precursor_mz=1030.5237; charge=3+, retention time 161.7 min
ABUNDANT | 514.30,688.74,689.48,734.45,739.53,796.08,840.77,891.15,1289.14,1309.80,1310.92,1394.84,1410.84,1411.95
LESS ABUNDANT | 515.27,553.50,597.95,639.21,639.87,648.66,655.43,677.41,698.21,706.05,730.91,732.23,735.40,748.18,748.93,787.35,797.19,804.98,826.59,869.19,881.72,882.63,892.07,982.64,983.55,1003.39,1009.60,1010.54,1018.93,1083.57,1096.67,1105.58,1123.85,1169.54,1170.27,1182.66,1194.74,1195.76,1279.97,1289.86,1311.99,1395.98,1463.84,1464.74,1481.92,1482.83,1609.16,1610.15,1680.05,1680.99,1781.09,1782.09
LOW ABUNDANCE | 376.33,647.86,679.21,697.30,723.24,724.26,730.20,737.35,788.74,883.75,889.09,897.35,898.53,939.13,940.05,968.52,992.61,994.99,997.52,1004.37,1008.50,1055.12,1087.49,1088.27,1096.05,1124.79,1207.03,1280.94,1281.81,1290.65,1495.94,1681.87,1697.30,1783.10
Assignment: [TMT6plex]-GGGMM[Oxidation]FPSLATVTLATPETTFGYPEIR
Match confidence: 55%
Not ruled out: [TMT6plex]-GGGM[Oxidation]MFPSLATVTLATPETTFGYPEIR, probability 40%
Too few site-determining ions to place the modification firmly.
Observed mass: 3088.549 Da
Peaks accounted for, taking the likeliest candidate:
ion	m/z
y_4	514.30
y_5	677.41
y_6	734.45
y_7	881.72
y_8	982.64
y_11	1309.80
y_11++	655.43
y_12	1410.84
y_12++	706.05
y_13	1481.92
b_6	826.59
b_10	1194.74
b_12	1394.84
b_13	1495.94
b_14++	804.98
b_15	1680.05
b_15++	840.77
b_16	1781.09
b_16++	891.15
y_13-H2O	1463.84
b_8-H2O	992.61
b_13-H2O++	739.53
b_14-H2O++	796.08
b_10++ or y_10-H2O++	597.95
y_21-H2O++ or b_9	1123.85
y_23++ or b_23-H2O++	1279.97
y_4 isotope	515.27
y_6 isotope	735.40
y_8 isotope	983.55
y_11 isotope	1310.92
b_12 isotope	1395.98
y_12 isotope	1411.95
y_13-H2O isotope	1464.74
y_13 isotope	1482.83
b_15 isotope	1680.99
b_16 isotope	1782.09

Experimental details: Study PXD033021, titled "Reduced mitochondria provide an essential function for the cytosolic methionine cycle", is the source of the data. organism=Paratrimastix pyriformis. Sample conditions: material: cells; tmt channels: differential centrifugation subcellular fractions (LOPIT). Protein cleavage by trypsin. Fragmentation by CID; spectra measured on Orbitrap Fusion. The fragment scans are low resolution (about ±0.5 m/z).